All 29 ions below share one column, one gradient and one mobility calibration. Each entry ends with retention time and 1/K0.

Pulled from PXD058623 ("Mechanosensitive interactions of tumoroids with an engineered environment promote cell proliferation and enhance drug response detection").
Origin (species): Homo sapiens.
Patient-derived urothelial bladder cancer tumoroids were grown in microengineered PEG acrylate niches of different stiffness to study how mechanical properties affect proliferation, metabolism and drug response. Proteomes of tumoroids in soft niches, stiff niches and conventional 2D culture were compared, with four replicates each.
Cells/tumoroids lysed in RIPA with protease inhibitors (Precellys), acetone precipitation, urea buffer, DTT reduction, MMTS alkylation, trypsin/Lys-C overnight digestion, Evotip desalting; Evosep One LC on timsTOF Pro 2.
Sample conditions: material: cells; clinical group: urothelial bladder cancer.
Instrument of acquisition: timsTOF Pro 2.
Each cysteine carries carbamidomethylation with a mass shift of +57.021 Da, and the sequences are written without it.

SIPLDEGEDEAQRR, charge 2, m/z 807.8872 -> 1/K0 1.021, RT 13.6 min
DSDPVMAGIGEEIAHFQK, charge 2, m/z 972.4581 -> 1/K0 1.202, RT 36.5 min
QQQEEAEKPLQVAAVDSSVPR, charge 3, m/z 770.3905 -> 1/K0 1.005, RT 21.1 min
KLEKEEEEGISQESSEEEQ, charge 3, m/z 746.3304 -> 1/K0 0.860, RT 9.8 min
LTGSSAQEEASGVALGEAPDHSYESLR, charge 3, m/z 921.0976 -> 1/K0 1.110, RT 24.5 min
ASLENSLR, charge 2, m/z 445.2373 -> 1/K0 0.787, RT 13.4 min
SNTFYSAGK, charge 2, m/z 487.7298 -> 1/K0 0.758, RT 11.5 min
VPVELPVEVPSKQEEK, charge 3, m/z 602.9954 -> 1/K0 0.896, RT 25.4 min
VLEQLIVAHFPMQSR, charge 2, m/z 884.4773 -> 1/K0 1.154, RT 34.1 min
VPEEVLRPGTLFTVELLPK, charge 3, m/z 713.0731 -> 1/K0 0.856, RT 39.0 min
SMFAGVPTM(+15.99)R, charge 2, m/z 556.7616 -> 1/K0 0.835, RT 21.5 min
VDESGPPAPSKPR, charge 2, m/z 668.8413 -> 1/K0 0.911, RT 7.5 min
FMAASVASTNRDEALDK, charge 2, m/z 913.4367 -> 1/K0 1.138, RT 16.7 min
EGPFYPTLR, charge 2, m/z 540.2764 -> 1/K0 0.821, RT 26.5 min
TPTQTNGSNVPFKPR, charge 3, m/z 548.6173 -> 1/K0 0.824, RT 12.6 min
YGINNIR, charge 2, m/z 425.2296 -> 1/K0 0.758, RT 15.4 min
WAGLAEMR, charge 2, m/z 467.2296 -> 1/K0 0.776, RT 25.3 min
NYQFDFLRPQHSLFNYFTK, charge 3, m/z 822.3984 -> 1/K0 0.917, RT 37.5 min
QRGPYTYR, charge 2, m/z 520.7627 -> 1/K0 0.813, RT 7.6 min
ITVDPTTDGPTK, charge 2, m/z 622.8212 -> 1/K0 0.877, RT 13.6 min
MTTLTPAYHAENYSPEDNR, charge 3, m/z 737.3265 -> 1/K0 0.907, RT 18.9 min
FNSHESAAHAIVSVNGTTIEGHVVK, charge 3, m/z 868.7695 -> 1/K0 1.092, RT 20.2 min
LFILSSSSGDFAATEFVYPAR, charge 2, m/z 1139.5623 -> 1/K0 1.208, RT 40.7 min
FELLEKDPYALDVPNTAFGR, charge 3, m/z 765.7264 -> 1/K0 0.890, RT 35.3 min
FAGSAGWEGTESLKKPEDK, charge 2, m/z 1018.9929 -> 1/K0 1.205, RT 16.3 min
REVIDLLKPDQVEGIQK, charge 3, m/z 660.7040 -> 1/K0 0.853, RT 27.4 min
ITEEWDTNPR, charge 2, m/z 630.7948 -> 1/K0 0.902, RT 16.6 min
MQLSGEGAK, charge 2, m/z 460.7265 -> 1/K0 0.765, RT 9.4 min
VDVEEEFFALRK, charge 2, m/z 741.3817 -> 1/K0 1.014, RT 32.2 min